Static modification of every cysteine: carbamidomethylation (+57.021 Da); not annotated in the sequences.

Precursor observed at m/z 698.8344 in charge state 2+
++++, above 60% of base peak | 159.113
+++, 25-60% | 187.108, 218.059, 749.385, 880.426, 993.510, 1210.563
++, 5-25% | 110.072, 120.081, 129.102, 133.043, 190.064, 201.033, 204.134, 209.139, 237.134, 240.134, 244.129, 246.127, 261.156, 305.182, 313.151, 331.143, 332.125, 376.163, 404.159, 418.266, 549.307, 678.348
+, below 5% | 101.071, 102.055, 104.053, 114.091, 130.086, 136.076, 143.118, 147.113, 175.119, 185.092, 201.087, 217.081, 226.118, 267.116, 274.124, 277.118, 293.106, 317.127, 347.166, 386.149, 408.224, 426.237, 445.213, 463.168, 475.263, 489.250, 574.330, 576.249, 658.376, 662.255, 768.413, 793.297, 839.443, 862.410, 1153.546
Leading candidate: SVGCIMAEMLTGK
Reliability: high, 95%
Modifications: only the fixed ones | Theoretical neutral mass: 1395.6560 Da | Error: -1.3 ppm | Explained intensity: 76% | Observed mass: 1395.654 Da
Ion assignments: 102.055 -> imm(E); 104.053 -> imm(M); 129.102 -> y1-H2O; 130.086 -> y1-NH3; 133.043 -> imm(C(cam)); 147.113 -> y1; 159.113 -> a2; 187.108 -> b2; 190.064 -> int GC-CO; 201.087 -> int AE; 204.134 -> y2; 218.059 -> int GC; 226.118 -> b3-H2O; 244.129 -> b3; 305.182 -> y3; 317.127 -> int VGC; 331.143 -> int GCI; 332.125 -> int MAE; 376.163 -> a4; 386.149 -> b4-H2O; 404.159 -> b4; 418.266 -> y4; 445.213 -> int IMAE; 463.168 -> int MAEM; 549.307 -> y5; 678.348 -> y6; 749.385 -> y7; 862.410 -> y8-H2O; 880.426 -> y8; 993.510 -> y9; 1153.546 -> y10; 1210.563 -> y11

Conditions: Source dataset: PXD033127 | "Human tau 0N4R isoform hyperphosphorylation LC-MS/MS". Source species: Homo sapiens. Experimental condition: material: recombinant tau 0N4R protein; genotype: wild type tau; treatment: PKA then SAPK4 phosphorylation. Peptides were generated by digestion with trypsin. The spectra were recorded on Q Exactive.